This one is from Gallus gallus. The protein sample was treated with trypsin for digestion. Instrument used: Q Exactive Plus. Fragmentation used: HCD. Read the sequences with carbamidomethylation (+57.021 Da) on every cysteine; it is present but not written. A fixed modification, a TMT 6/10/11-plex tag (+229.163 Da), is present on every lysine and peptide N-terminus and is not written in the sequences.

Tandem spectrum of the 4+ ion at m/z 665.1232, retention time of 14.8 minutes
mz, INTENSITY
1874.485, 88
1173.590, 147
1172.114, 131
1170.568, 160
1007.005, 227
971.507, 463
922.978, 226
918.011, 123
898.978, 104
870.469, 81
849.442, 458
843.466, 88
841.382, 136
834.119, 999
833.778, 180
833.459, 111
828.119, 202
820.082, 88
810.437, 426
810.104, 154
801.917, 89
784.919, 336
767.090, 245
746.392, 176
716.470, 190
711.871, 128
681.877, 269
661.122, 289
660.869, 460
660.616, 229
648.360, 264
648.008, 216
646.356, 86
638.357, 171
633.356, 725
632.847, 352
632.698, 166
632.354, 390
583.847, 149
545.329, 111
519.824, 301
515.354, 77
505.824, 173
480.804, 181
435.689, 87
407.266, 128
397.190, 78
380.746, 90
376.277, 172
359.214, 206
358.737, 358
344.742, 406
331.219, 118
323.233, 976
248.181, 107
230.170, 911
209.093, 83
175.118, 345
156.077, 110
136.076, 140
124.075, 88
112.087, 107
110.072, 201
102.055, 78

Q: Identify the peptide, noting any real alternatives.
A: EKPPQQESGEEVTDLKR [99%]

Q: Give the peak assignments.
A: E immonium (102.06), R-NH3 immonium (112.09), y1 (175.12), cleaved tag (230.17), y3²⁺ (323.23), a1 (331.22), b2²⁺ (358.74), b1 (359.21), y4²⁺ (380.75), b3²⁺ (407.27), y6²⁺ (480.80), y2-NH3 (515.35), b5²⁺ (519.82), y7²⁺ (545.33), b6²⁺ (583.85), y9²⁺ (638.36), y15³⁺ (648.01), b7²⁺ (648.36), parent-H2O⁴⁺ (660.62), parent-NH3⁴⁺ (660.87), parent-NH3⁴⁺+i (661.12), y10²⁺ (681.88), b2 (716.47), y11²⁺ (746.39), y16³⁺ (767.09), b10²⁺ (784.92), y12-NH3²⁺ (801.92), y12²⁺ (810.44), b11²⁺ (849.44), b12²⁺ (898.98), y14²⁺ (922.98), y15²⁺ (971.51), b14²⁺ (1007.01)

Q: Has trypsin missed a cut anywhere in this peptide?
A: 1 (after K16).

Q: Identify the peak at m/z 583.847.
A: The peak at m/z 583.847 comes from b6²⁺, that is, the first 6 residues (EKPPQQ), charge 2+.

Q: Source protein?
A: Shootin-1 (SHTN1, A0A8V0ZT01), residues 416 to 432.